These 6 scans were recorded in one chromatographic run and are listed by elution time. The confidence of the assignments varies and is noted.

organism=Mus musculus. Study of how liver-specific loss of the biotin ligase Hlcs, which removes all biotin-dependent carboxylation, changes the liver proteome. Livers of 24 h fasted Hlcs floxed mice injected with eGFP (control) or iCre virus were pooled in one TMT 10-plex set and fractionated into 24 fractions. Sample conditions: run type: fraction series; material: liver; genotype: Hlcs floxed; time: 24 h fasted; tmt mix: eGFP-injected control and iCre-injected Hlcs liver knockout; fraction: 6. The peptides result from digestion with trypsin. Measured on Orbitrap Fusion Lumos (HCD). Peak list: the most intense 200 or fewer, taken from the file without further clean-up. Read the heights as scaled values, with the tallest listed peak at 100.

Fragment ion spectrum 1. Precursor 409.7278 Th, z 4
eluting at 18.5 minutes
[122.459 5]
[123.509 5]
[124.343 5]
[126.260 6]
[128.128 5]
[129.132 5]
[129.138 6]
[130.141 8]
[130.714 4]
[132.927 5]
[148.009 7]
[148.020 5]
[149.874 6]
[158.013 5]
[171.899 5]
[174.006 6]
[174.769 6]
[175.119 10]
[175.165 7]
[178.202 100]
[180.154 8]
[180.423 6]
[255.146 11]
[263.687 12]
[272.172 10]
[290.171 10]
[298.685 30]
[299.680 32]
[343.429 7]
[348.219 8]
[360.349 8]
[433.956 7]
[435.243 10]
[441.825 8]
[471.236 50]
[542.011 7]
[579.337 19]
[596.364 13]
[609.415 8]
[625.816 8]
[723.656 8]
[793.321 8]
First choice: (tmt)-RPDGGGGDVPARPR, probable
Organism: Mus musculus
Peak assignments: {"175.119": "y1 +R", "272.172": "y2 +P", "596.364": "y5 +PAR", "298.685": "y5(2+)", "348.219": "y6(2+) +V", "625.816": "y13(2+)", "299.680": "b3(2+) +(tmt)-RPD", "471.236": "b8(2+)", "255.146": "y2-NH3", "579.337": "y5-NH3", "290.171": "y5-NH3(2+)", "128.128": "tag reporter", "129.132": "tag reporter", "129.138": "tag reporter", "130.141": "tag reporter"}

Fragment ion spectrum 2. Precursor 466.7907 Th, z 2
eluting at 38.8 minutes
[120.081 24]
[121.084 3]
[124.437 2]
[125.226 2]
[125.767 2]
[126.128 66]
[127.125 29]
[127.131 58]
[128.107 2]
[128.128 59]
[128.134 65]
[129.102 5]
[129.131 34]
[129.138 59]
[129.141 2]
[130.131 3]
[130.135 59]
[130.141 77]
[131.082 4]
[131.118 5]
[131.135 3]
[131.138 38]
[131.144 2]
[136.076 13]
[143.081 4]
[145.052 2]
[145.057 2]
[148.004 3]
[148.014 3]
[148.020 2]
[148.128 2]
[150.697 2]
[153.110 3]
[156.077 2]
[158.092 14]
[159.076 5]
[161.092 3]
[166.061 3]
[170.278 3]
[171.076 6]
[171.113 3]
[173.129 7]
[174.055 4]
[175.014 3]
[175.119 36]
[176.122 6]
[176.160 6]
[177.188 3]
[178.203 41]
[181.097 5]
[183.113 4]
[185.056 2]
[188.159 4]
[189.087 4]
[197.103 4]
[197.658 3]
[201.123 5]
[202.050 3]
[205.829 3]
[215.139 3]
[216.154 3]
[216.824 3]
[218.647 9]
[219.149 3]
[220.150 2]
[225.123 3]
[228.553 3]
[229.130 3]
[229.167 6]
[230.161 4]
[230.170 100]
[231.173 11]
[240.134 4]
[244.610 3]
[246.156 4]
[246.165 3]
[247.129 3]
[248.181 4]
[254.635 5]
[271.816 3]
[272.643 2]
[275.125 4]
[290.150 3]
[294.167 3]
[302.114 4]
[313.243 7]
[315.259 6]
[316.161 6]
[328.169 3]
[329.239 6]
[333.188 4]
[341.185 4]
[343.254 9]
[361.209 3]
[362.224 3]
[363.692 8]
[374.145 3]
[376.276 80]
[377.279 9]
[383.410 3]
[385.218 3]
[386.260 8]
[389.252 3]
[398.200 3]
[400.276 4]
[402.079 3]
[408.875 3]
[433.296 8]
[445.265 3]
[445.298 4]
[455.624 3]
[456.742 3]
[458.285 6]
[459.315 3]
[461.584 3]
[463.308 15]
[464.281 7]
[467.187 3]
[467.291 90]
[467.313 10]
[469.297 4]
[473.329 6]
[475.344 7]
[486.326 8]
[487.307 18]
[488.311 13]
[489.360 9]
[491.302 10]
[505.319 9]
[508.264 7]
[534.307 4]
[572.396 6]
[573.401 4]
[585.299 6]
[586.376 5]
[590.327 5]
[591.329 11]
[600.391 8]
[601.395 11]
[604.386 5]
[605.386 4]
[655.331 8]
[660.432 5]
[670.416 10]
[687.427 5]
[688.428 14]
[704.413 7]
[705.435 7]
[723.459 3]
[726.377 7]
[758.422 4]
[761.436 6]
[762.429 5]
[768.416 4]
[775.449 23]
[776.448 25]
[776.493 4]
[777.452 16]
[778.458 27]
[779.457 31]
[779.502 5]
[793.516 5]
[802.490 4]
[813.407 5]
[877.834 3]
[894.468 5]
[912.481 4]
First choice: (tmt)-LGSLSAR, favoured
Peak assignments: {"175.119": "y1 +R", "246.156": "y2 +A", "333.188": "y3 +S", "590.327": "y6 +GSL", "343.254": "b1 +(tmt)-L", "400.276": "b2 +G", "487.307": "b3 +S", "600.391": "b4 +L", "687.427": "b5 +S", "158.092": "y1-NH3", "229.130": "y2-NH3", "316.161": "y3-NH3", "469.297": "b3-H2O", "315.259": "a1", "459.315": "a3", "572.396": "a4", "230.170": "whole tag", "126.128": "tag reporter", "127.125": "tag reporter", "127.131": "tag reporter", "128.128": "tag reporter", "128.134": "tag reporter", "129.131": "tag reporter", "129.138": "tag reporter", "129.141": "tag reporter", "130.131": "tag reporter", "130.135": "tag reporter", "130.141": "tag reporter", "131.135": "tag reporter", "131.138": "tag reporter", "131.144": "tag reporter", "176.122": "y1 isotope", "231.173": "whole tag isotope", "488.311": "b3 isotope", "573.401": "a4 isotope"}

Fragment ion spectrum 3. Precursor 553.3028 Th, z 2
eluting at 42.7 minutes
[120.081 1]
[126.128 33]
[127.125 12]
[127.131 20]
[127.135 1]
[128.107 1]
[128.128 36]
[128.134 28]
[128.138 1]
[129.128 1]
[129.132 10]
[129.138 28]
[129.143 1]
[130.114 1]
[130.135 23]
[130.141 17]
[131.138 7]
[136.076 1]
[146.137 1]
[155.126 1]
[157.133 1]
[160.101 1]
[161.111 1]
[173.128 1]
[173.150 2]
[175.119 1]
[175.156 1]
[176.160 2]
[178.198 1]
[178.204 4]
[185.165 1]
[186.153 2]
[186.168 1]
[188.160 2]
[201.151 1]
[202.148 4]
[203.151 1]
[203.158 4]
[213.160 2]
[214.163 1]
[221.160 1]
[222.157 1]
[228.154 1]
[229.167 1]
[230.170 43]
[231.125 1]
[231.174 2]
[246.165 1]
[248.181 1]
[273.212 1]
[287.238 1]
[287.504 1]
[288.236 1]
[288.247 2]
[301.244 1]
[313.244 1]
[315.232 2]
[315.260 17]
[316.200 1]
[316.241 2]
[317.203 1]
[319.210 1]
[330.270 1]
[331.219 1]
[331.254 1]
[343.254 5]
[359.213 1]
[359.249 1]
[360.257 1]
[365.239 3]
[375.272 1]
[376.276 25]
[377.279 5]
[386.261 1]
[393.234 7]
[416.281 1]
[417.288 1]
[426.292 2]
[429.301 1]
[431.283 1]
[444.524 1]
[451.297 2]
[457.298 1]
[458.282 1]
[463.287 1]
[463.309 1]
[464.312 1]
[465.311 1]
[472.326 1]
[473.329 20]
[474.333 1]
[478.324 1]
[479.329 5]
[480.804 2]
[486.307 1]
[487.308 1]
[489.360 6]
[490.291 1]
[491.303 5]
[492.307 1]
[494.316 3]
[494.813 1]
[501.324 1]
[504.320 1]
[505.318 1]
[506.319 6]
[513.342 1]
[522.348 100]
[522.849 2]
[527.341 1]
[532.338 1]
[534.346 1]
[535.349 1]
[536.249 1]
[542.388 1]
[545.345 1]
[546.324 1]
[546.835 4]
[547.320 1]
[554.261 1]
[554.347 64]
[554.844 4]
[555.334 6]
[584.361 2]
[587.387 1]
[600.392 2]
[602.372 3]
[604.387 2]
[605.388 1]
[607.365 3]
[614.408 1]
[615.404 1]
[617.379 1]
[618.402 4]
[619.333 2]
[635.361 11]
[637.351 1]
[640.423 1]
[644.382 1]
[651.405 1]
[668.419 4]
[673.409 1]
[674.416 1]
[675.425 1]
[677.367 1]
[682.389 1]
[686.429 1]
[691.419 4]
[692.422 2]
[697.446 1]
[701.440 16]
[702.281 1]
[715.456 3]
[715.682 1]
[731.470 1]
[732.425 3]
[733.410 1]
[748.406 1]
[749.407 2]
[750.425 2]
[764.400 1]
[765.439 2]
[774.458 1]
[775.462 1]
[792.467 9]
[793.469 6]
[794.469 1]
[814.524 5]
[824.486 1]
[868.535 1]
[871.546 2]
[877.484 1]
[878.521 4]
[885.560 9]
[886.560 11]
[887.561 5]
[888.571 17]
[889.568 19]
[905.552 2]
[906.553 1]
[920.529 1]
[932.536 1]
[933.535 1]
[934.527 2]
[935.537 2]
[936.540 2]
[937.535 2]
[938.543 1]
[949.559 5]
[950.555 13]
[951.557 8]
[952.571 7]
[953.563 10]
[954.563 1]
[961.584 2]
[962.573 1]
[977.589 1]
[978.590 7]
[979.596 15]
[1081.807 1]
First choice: unassigned

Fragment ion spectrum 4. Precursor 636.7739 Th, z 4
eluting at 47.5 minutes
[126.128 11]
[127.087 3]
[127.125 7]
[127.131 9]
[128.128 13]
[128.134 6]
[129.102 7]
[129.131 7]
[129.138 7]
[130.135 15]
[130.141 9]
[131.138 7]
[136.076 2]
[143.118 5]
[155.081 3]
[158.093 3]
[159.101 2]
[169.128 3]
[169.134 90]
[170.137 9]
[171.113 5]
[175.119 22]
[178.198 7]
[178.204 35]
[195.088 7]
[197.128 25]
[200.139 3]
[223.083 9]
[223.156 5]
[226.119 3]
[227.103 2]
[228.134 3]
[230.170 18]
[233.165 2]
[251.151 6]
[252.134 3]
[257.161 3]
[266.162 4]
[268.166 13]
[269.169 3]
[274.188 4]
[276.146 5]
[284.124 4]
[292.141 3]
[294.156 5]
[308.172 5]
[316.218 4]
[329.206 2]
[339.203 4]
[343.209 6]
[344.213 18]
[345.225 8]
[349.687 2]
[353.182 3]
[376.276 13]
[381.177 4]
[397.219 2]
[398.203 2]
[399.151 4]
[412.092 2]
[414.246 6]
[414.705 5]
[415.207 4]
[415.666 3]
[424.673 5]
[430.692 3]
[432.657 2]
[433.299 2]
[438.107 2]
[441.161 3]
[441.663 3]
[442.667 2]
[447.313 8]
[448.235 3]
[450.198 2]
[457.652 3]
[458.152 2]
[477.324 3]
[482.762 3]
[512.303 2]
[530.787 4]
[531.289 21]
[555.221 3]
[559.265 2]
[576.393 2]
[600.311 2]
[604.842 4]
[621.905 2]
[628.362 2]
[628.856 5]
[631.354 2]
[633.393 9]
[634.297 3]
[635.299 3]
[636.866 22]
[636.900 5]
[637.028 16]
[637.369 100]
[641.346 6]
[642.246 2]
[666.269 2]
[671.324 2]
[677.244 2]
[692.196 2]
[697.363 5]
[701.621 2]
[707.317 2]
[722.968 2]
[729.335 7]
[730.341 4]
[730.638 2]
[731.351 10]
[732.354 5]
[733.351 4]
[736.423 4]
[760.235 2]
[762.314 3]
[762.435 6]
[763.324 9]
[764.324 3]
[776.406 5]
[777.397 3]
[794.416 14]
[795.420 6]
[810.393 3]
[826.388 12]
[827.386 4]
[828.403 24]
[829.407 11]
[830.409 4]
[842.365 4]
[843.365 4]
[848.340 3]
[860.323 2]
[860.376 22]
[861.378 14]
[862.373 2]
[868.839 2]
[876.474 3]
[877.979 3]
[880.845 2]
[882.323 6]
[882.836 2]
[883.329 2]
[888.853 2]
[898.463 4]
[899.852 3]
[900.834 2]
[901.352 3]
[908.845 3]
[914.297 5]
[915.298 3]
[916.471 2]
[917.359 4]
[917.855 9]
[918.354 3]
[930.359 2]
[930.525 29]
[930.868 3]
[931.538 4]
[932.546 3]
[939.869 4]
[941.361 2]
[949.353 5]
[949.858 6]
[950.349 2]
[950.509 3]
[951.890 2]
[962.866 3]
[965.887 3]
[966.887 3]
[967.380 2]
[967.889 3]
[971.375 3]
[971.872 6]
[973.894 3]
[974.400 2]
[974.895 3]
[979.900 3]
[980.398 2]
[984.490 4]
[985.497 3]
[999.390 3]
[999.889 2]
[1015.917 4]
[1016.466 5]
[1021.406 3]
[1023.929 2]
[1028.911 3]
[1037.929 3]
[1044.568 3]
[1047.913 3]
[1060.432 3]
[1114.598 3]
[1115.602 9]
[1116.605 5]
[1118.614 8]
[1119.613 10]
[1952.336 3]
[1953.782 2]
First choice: no reliable match
A peptide near this m/z would explain some peaks: (tmt)-NPAEWAK(tmt) (2+), giving y1 376.276, y2 447.313, b3 512.303, y3 633.393, b4 641.346, y4 762.435, b6 898.463, y6 930.525

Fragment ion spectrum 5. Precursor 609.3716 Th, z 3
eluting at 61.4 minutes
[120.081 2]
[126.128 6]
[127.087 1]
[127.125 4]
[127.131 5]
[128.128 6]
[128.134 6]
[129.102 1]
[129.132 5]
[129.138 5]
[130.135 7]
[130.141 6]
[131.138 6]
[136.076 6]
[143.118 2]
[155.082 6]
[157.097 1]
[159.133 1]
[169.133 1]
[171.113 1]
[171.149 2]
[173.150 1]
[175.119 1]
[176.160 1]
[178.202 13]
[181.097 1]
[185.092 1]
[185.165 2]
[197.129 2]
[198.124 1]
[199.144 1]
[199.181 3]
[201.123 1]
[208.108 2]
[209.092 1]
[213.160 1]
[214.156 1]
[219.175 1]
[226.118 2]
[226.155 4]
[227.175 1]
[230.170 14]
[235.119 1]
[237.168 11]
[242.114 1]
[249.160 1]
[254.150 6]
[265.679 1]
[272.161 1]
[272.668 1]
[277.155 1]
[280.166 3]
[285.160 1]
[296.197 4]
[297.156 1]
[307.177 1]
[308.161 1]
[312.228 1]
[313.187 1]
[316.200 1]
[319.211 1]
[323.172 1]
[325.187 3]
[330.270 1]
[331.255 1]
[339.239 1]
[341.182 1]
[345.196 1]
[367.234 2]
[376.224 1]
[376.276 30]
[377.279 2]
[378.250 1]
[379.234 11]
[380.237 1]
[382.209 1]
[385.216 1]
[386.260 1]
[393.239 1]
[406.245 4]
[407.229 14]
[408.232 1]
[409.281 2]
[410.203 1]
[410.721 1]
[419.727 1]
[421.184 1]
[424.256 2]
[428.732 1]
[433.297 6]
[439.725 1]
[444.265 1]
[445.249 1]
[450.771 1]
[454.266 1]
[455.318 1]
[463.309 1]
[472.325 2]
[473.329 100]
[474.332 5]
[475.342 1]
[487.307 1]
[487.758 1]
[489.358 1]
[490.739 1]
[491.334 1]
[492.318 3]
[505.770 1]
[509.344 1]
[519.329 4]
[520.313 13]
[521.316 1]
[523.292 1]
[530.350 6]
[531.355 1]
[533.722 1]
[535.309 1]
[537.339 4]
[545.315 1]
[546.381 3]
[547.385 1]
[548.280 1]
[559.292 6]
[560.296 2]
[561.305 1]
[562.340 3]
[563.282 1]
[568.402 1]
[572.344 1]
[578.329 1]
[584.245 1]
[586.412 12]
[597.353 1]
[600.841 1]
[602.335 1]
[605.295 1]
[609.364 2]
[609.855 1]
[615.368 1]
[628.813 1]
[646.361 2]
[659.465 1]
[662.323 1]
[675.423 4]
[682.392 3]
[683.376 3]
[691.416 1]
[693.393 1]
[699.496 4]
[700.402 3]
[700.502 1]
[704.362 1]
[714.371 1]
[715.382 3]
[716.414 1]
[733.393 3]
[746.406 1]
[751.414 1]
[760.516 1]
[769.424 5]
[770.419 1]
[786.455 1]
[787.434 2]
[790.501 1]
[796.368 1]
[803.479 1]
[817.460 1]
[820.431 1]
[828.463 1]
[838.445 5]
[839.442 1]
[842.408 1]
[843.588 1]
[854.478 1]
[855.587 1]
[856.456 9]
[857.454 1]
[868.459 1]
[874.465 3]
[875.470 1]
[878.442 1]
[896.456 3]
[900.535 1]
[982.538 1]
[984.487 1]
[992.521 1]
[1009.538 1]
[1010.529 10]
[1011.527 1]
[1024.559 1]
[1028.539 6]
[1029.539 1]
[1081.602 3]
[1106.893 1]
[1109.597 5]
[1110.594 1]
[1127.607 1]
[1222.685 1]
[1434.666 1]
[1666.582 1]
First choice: unassigned

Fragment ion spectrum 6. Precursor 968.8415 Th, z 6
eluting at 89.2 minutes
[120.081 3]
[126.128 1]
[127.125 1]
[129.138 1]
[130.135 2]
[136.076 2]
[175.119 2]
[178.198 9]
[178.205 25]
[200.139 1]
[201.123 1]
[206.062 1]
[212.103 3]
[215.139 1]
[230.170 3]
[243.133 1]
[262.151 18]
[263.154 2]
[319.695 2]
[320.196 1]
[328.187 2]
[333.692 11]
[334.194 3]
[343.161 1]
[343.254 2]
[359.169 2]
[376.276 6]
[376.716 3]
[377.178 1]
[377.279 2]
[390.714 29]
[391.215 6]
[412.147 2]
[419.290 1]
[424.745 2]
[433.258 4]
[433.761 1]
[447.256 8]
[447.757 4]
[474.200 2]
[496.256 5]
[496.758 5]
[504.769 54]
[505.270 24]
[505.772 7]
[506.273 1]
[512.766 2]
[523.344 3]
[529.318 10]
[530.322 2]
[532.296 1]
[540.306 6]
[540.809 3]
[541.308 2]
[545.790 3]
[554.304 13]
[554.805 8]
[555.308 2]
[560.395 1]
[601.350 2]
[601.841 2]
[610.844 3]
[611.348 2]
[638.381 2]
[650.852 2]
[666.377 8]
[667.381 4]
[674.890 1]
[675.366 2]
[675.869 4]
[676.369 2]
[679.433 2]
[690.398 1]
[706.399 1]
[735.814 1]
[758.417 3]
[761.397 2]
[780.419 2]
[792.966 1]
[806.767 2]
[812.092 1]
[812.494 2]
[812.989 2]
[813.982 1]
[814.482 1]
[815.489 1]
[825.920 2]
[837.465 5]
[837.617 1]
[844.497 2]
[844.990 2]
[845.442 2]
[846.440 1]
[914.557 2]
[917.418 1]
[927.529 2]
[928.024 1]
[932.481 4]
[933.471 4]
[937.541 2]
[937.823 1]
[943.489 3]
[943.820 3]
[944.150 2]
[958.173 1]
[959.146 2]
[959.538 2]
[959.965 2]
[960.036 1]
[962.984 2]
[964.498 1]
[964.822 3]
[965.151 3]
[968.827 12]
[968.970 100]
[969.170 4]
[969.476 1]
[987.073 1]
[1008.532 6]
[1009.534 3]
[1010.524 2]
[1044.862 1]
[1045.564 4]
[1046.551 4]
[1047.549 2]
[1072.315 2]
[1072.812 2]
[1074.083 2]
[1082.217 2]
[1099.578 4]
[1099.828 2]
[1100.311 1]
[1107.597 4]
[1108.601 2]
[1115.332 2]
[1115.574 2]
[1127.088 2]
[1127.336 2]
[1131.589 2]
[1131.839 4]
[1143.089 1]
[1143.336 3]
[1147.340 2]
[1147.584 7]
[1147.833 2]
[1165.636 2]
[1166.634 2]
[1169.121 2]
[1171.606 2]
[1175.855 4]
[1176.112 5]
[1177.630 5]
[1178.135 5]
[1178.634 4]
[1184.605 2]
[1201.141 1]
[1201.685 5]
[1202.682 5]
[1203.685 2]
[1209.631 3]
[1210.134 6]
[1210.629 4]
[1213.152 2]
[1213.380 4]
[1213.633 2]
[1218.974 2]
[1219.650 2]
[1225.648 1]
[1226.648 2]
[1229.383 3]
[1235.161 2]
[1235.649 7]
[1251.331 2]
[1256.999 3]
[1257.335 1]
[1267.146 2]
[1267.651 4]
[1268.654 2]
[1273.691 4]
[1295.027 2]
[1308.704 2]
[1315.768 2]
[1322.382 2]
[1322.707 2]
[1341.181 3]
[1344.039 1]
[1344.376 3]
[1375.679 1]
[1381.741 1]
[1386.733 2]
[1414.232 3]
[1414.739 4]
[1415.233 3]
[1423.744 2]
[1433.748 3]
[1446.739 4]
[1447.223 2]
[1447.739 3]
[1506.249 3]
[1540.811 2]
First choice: unidentified